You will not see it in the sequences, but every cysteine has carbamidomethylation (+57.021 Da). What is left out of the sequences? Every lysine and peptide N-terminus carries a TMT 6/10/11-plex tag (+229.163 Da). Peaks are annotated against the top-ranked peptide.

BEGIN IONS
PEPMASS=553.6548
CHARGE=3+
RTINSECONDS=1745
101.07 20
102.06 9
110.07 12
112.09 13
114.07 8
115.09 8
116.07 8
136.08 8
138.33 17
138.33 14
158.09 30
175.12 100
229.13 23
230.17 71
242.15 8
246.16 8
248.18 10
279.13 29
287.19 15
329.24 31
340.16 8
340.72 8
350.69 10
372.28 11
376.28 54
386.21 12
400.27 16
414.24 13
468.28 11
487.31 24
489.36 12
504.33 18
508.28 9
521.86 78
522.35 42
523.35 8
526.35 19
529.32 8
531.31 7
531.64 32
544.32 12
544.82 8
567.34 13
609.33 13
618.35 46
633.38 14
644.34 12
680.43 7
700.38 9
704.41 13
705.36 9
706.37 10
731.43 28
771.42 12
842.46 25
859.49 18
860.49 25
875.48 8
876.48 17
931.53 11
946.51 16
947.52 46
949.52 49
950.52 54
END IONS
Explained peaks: 376.28 y1, 504.33 y2, 633.38 y3, 704.41 y4, 700.38 b4, 771.42 b5, 842.46 b6, 487.31 y2-NH3, 101.07 imm. Q, 102.06 imm. E, 230.17 intact tag
Assignment: QNVEAALAEQK, probability 90%
Modified residues: only the fixed ones | Molecular formula: C66[13C]8H125N17[15N]2O23 | Theoretical neutral mass: 1657.9405 Da | Share of listed intensity explained: 20% | Bond coverage: 7 of 10 | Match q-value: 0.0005 | Neutral mass: 1657.943 Da | Stretches of unproven order: Q1-E4

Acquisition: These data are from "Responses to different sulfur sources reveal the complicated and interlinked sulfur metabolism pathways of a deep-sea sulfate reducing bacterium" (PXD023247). Sample origin: Oceanidesulfovibrio marinus. Sample details: run type: fraction series; strain: CS1; material: cells. The digesting enzyme was trypsin. Instrument = Q Exactive Plus; fragmentation = HCD.